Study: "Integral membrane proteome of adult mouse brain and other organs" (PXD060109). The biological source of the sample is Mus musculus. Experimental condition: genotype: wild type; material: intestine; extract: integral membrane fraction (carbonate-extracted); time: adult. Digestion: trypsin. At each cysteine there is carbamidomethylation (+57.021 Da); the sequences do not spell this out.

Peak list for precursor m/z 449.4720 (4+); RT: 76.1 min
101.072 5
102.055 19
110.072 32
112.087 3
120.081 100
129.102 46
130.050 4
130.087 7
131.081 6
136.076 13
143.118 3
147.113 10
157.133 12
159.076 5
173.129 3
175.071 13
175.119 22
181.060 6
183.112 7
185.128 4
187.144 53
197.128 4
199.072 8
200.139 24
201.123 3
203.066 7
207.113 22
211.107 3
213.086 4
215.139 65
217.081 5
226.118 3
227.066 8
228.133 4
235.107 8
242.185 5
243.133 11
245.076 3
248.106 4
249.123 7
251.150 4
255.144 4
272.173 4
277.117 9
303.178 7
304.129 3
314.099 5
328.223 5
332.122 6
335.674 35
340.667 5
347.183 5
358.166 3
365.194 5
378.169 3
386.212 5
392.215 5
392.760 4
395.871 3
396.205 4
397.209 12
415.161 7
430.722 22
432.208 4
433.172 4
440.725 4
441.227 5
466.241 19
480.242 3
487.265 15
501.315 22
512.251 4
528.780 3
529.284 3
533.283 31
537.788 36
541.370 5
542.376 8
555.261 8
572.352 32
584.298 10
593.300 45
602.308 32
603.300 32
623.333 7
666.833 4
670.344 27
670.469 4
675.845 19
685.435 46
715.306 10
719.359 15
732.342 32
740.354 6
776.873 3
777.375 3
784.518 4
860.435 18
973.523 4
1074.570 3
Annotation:
immonium Q 101.072
immonium E 102.055
immonium H 110.072
immonium R-17 112.087
immonium F 120.081
immonium Y 136.076
int. DS-28 175.071
y1 175.119
int. DS 203.066
int. SF-28 207.113
a2 215.139
int. ED-28 217.081
int. ED-18 227.066
int. SF 235.107
int. LK 242.185
b2 243.133
int. ED 245.076
int. FE-28 249.123
int. FE 277.117
y2 303.178
int. FET 378.169
y6^2 430.722
y3 466.241
y7^2 487.265
y8-18^2 528.780
y8-18^2 iso1 529.284
y8^2 537.788
y9-18^2 593.300
y9^2 602.308
y4 603.300
y10-18^2 666.833
y10^2 675.845
y11^2 719.359
y5 732.342
y12^2 776.873
y12^2 iso1 777.375
y6 860.435
y7 973.523
y8 1074.570
Rank 1: LEDSFETLKEHYQR (secure, 99%)
Monoisotopic mass: 1793.8584 Da
Mass error: +0.3 ppm
Matched intensity: 53%
Protein match: Transmembrane and coiled-coil domains protein 1 (Tmcc1, Q69ZZ6)
Protein positions: 472-485
Species: Mus musculus
Order taken from the database: L1-E2
Probably co-isolated: TLLAGVVAR, charge 2, m/z 450.29; its peaks: b3 328.223, y5 501.315, y6 572.352, y7 685.435